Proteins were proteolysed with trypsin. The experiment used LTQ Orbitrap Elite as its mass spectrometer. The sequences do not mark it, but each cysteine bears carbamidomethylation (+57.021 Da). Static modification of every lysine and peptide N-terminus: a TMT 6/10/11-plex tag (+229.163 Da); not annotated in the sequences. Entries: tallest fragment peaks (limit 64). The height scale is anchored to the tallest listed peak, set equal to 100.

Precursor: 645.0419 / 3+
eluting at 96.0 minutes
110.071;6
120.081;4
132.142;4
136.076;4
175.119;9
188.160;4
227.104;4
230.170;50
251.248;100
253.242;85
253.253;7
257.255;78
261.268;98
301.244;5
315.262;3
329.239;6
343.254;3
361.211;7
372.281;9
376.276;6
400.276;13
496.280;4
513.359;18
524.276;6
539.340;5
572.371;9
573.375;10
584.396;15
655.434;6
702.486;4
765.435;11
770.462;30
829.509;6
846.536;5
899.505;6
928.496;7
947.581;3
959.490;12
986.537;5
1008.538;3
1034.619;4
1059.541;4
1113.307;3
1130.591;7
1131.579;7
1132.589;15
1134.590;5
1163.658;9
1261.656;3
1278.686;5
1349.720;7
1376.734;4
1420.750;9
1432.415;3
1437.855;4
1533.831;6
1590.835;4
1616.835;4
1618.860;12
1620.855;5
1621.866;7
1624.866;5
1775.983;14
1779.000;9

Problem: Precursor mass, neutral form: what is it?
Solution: Mass (neutral) 1932.104 Da, computed as (m/z − 1.00728) × 3.

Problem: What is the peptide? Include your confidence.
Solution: GILAADESTGSIGKR [near certain, 99%]

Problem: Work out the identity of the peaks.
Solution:
175.119: y1+
230.170: intact tag
372.281: a2+
400.276: b2+
513.359: b3+
572.371: y3-NH3+
584.396: b4+
655.434: b5+
702.486: y4+
770.462: b6+
829.509: y6-NH3+
846.536: y6+
899.505: b7+
947.581: y7+
986.537: b8+
1034.619: y8+
1163.658: y9+
1261.656: y10-NH3+
1278.686: y10+
1349.720: y11+
1420.750: y12+
1533.831: y13+

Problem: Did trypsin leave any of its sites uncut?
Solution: Uncut after K14; total 1.

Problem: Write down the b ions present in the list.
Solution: b2, b3, b4, b5, b6, b7 and b8.

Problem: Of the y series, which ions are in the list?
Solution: y1, y4, y6, y7, y8, y9, y10, y11, y12 and y13.